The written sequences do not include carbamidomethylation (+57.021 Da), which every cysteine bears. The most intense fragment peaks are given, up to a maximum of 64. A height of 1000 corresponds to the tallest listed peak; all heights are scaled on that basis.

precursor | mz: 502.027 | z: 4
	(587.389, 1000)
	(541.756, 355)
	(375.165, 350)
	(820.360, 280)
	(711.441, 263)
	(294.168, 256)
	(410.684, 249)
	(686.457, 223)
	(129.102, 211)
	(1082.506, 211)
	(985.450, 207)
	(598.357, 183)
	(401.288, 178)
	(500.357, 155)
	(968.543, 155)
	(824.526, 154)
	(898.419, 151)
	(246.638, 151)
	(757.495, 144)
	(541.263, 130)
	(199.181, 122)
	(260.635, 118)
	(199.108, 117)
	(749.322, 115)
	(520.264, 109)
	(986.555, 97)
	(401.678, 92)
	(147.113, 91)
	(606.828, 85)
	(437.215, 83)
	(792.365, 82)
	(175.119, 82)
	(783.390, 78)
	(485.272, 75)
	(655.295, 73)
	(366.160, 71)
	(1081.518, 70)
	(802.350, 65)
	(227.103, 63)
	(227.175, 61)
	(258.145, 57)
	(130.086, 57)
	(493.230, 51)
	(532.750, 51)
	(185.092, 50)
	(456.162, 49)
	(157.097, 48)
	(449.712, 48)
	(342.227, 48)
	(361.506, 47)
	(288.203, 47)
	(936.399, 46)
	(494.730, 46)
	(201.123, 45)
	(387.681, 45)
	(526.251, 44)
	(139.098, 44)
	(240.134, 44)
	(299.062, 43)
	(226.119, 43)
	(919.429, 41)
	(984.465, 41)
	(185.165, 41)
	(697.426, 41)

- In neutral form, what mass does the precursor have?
  2004.079 Da, obtained as 4 × (m/z − 1.00728).

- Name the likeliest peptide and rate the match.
  IINKEIIVPSN[Deamidated]KESYEK (99%)

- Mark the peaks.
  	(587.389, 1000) [n/a]
	(541.756, 355) [y9++]
	(375.165, 350) [n/a]
	(820.360, 280) [n/a]
	(711.441, 263) [b6+]
	(294.168, 256) [n/a]
	(410.684, 249) [n/a]
	(686.457, 223) [n/a]
	(129.102, 211) [y1-H2O+]
	(1082.506, 211) [y9+]
	(985.450, 207) [y8+]
	(598.357, 183) [b5+]
	(401.288, 178) [n/a]
	(500.357, 155) [n/a]
	(968.543, 155) [n/a]
	(824.526, 154) [b7+]
	(898.419, 151) [y7+]
	(246.638, 151) [n/a]
	(757.495, 144) [n/a]
	(541.263, 130) [n/a]
	(199.181, 122) [a2+]
	(260.635, 118) [n/a]
	(199.108, 117) [n/a]
	(749.322, 115) [n/a]
	(520.264, 109) [n/a]
	(986.555, 97) [n/a]
	(401.678, 92) [n/a]
	(147.113, 91) [y1+]
	(606.828, 85) [n/a]
	(437.215, 83) [n/a]
	(792.365, 82) [n/a]
	(175.119, 82) [n/a]
	(783.390, 78) [y6+]
	(485.272, 75) [int INKE]
	(655.295, 73) [y5+]
	(366.160, 71) [n/a]
	(1081.518, 70) [n/a]
	(802.350, 65) [n/a]
	(227.103, 63) [n/a]
	(227.175, 61) [b2+]
	(258.145, 57) [y2-H2O+]
	(130.086, 57) [y1-NH3+]
	(493.230, 51) [y8++]
	(532.750, 51) [y9-H2O++]
	(185.092, 50) [n/a]
	(456.162, 49) [n/a]
	(157.097, 48) [n/a]
	(449.712, 48) [y7++]
	(342.227, 48) [n/a]
	(361.506, 47) [y9+++]
	(288.203, 47) [n/a]
	(936.399, 46) [n/a]
	(494.730, 46) [n/a]
	(201.123, 45) [n/a]
	(387.681, 45) [n/a]
	(526.251, 44) [y4+]
	(139.098, 44) [n/a]
	(240.134, 44) [n/a]
	(299.062, 43) [n/a]
	(226.119, 43) [n/a]
	(919.429, 41) [n/a]
	(984.465, 41) [n/a]
	(185.165, 41) [n/a]
	(697.426, 41) [n/a]

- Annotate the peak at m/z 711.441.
  Peak at m/z 711.441, assigned b6+: the first 6 residues (IINKEI), charge 1+.

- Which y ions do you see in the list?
  y1, y4, y5, y6, y7, y8 and y9.

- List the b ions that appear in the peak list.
  b2, b5, b6 and b7.